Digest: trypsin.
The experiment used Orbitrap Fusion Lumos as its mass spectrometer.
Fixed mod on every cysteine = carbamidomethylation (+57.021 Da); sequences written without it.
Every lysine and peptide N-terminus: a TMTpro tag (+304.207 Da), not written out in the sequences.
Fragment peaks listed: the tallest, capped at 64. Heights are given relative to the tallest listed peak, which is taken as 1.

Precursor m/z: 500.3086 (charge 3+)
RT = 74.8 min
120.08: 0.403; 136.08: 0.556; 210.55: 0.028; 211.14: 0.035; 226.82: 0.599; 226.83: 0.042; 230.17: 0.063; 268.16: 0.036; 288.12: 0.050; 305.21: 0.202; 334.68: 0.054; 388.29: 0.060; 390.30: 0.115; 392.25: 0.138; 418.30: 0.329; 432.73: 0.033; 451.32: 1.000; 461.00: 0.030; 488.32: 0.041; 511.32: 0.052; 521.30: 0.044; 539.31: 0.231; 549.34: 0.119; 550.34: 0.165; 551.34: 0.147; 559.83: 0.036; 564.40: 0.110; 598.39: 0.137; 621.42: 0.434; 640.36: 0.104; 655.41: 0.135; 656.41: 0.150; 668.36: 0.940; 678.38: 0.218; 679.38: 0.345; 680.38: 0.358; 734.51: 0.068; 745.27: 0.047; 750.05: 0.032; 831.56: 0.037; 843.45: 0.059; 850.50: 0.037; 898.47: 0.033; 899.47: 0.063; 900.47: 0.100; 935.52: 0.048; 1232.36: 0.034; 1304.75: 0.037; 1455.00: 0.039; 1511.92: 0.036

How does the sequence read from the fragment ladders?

A precursor at m/z 500.3086 with charge 3+ means a neutral mass of 1497.904 Da.

y ions read from the C-terminal end; the starting point is water plus a proton (19.018):
y1 451.32: +432.30 = K(+304.21)
y2 564.40: +113.08 = L/I
y3 621.42: +57.02 = G
y4 734.51: +113.09 = L/I
y5 831.56: +97.05 = P
End of the y ladder to MH+: 667.35 = an unassigned stretch

b series, read from the N-terminus, starting from a proton (1.007):
b1 392.25: +391.24 = S with the terminal +304.21
b2 539.31: +147.06 = F
b3 668.36: +129.05 = E
b? 935.52: +267.16 = an unassigned stretch
Last b ion to whole peptide (MH+, less water): 545.38 = perhaps K(+304.21) + L/I (order unknown)

Sequence matched: SFEPLGLK (theoretical mass 1497.905 Da). The steps do not tell L from I, so the letters chosen there are not shown by the ladders.

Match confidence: 0.99
Matched peaks:
y1 451.32
b3 668.36
y3 621.42
Imm-F 120.08
b2 539.31
cleaved tag 305.21
b1 392.25
y2 564.40
a3 640.36
y4 734.51
a2 511.32
b6 935.52
b2-H2O 521.30
y5 831.56
int PLG 268.16
int PL 211.14